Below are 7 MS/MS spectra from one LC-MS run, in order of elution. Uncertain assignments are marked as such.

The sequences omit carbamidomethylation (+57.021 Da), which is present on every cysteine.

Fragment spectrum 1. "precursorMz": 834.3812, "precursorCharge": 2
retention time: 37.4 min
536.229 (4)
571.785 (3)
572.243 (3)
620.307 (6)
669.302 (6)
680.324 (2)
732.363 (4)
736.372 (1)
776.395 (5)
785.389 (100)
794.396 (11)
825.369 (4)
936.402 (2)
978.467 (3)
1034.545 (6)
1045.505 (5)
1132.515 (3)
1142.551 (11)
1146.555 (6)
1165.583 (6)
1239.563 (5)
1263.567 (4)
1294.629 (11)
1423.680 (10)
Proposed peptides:
- LPRLS[+79.9663]CEPVMEEK (prob. 0.99)
Modified residues: phosphorylation on S5; Mass error: +1.1 ppm; Intensity explained: 71%; Backbone bonds with an ion: 3 of 12; From protein: Cdc42 effector protein 3 (CDC42EP3, Q9UKI2); Taxon: Homo sapiens; Precursor neutral mass: 1666.748 Da
Annotation:
785.389 precursor-H3PO4++
1294.629 b11-H3PO4+
1423.680 b12-H3PO4+
1165.583 b10-H3PO4+
1034.545 b9-H3PO4+
825.369 precursor-H2O++
536.229 y4+
732.363 y6+
1263.567 b10+
1132.515 b9+
936.402 b7+
680.324 y11-H3PO4++

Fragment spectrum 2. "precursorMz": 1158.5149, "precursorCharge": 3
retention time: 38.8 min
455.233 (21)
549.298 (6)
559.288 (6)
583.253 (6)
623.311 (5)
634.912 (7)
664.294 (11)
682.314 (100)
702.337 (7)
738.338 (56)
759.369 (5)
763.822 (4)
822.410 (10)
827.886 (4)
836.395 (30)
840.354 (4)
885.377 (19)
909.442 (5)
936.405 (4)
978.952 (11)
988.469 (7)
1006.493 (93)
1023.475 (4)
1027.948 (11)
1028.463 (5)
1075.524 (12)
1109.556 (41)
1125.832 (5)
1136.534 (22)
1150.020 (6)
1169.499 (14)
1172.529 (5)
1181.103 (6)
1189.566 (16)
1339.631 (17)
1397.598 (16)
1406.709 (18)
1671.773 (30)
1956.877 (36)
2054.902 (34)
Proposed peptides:
- GGQGDPAVPTQQPADPSTPEQQNS[+79.9663]PSGSEQFVR (prob. 0.90)
Modified residues: phosphorylation on S24; Mass error: +1.7 ppm; Intensity explained: 71%; Backbone bonds with an ion: 8 of 32; From protein: Zinc finger protein 185 (ZNF185, O15231); Taxon: Homo sapiens; Precursor neutral mass: 3472.523 Da
Annotation:
682.314 b8+
1006.493 y9+
1956.877 y18-H3PO4+
2054.902 y18+
1671.773 y15-H3PO4+
836.395 y15-H3PO4++
1136.534 b12+
455.233 y8++
885.377 y15++
1189.566 y11-H3PO4+
1397.598 y12-H2O+
1169.499 y21++
1075.524 y10-H3PO4+
664.294 b8-H2O+
978.952 y18-H3PO4++
1027.948 y18++
822.410 y7+
988.469 y9-H2O+
583.253 b7+
623.311 PTQQPA internal
909.442 y8+
763.822 y13-NH3++

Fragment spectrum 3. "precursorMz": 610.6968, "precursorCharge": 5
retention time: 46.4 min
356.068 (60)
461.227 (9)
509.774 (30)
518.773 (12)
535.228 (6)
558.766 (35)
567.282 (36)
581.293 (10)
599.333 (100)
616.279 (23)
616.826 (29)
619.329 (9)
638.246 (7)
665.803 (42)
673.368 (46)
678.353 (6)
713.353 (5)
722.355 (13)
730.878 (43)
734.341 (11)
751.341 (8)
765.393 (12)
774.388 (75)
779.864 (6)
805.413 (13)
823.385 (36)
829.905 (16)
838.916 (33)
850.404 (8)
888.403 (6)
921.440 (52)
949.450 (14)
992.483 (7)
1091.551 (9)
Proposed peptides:
- LGIAVIHGEAQDAESDLVDGRHS[+79.9663]PPMVR (prob. 0.90)
Modified residues: phosphorylation on S23; Mass error: -0.4 ppm; Intensity explained: 68%; Backbone bonds with an ion: 7 of 27; From protein: Phosphoribosyl pyrophosphate synthase-associated protein 2 (PRPSAP2, O60256); Taxon: Homo sapiens; Precursor neutral mass: 3048.448 Da
Annotation:
599.333 y5+
774.388 y14-H3PO4++
673.368 y12-H3PO4++
730.878 y13-H3PO4++
665.803 y11++
567.282 y10-H3PO4++
823.385 y14++
558.766 y9++
838.916 y15-H3PO4++
509.774 y9-H3PO4++
616.826 y11-H3PO4++
616.279 y10++
722.355 y12++
805.413 y7-H3PO4+
779.864 y13++
713.353 y12-H2O++

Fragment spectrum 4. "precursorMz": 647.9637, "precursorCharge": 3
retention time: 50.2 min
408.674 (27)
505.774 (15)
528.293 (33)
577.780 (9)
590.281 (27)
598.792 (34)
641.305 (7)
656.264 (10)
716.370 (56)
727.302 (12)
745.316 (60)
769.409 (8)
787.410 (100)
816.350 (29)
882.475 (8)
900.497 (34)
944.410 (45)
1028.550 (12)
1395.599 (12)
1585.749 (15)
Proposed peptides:
- S[+79.9663]PGDFTSAAQLASTPFHK (prob. 0.65)
- SPGDFTS[+79.9663]AAQLASTPFHK (prob. 0.15)
- SPGDFT[+79.9663]SAAQLASTPFHK (prob. 0.05)
Too few site-determining ions to place the modification firmly.
From protein: Mitotic checkpoint serine/threonine-protein kinase BUB1 (BUB1, O43683); Taxon: Homo sapiens; Precursor neutral mass: 1940.869 Da
Annotation, taking the likeliest candidate:
787.410 y7+
745.316 b8-H3PO4+
716.370 y6+
944.410 b10-H3PO4+
900.497 y8+
528.293 y4+
816.350 b9-H3PO4+
505.774 y9-H2O++
1028.550 y9+
769.409 y7-H2O+
882.475 y8-H2O+

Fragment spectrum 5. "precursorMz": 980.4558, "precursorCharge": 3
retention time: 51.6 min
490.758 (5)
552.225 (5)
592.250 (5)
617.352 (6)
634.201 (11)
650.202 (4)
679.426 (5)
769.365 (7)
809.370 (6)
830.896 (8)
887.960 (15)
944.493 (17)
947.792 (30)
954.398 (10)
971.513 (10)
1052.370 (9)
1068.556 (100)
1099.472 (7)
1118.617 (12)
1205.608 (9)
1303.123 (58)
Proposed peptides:
- HVMS[+79.9663]DSSLDLPTVSGQHPPAADIEDLK (prob. 0.50)
- HVMSDS[+79.9663]SLDLPTVSGQHPPAADIEDLK (prob. 0.20)
- HVMSDSS[+79.9663]LDLPTVSGQHPPAADIEDLK (prob. 0.20)
Too few site-determining ions to place the modification firmly.
From protein: Synergin gamma (SYNRG, Q9UMZ2); Taxon: Homo sapiens; Precursor neutral mass: 2938.346 Da
Annotation, taking the likeliest candidate:
1068.556 y10+
1303.123 y25-H3PO4++
947.792 precursor-H3PO4+++
944.493 y18++
887.960 y17++
954.398 b9-H3PO4+
971.513 y9+
1052.370 b9+
1205.608 y11+
830.896 y16-NH3++
617.352 y5+
552.225 b5-H3PO4+
650.202 b5+

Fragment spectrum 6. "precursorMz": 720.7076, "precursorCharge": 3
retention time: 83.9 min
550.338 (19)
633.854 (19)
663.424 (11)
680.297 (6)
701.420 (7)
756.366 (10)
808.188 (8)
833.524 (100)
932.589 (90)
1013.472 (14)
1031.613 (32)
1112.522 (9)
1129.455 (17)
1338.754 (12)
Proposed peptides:
- VFSSS[+79.9663]QGVEQVVLGLYIVR (prob. 0.30)
- VFSS[+79.9663]SQGVEQVVLGLYIVR (prob. 0.30)
- VFS[+79.9663]SSQGVEQVVLGLYIVR (prob. 0.30)
Too few site-determining ions to place the modification firmly.
From protein: U6 snRNA-associated Sm-like protein LSm8 (LSM8, O95777); Taxon: Homo sapiens; Precursor neutral mass: 2159.101 Da
Annotation, taking the likeliest candidate:
833.524 y7+
932.589 y8+
550.338 y4+
1129.455 b10+
663.424 y5+

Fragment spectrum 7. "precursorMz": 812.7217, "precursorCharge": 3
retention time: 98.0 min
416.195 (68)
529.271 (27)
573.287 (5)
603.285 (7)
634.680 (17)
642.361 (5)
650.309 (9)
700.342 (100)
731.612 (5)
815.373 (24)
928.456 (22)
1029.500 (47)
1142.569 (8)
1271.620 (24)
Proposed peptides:
- [+42.0106]-MELILSTS[+79.9663]PAELTLDPACQPK (prob. 0.70)
- [+42.0106]-MELILS[+79.9663]TSPAELTLDPACQPK (prob. 0.10)
- [+42.0106]-MELILST[+79.9663]SPAELTLDPACQPK (prob. 0.10)
Too few site-determining ions to place the modification firmly.
From protein: N-alpha-acetyltransferase 80 (NAA80, Q93015); Taxon: Homo sapiens; Precursor neutral mass: 2435.143 Da
Annotation, taking the likeliest candidate:
700.342 y6+
1029.500 y9+
529.271 b4+
1271.620 y11+
815.373 y7+
928.456 y8+
1142.569 y10+
603.285 y5+
642.361 b5+

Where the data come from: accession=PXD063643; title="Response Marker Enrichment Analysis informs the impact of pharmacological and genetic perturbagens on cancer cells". The sample was prepared from Homo sapiens. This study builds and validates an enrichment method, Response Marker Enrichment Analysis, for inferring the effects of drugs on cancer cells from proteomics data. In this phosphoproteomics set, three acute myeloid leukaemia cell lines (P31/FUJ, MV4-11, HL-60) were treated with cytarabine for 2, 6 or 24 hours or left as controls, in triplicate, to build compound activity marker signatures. Sample details: strain: MV4-11; material: acute myeloid leukaemia cell line cells; health: acute myeloid leukaemia; extract: phosphopeptide enrichment (TiO2). Digested with trypsin. What were the spectra measured on? Q Exactive.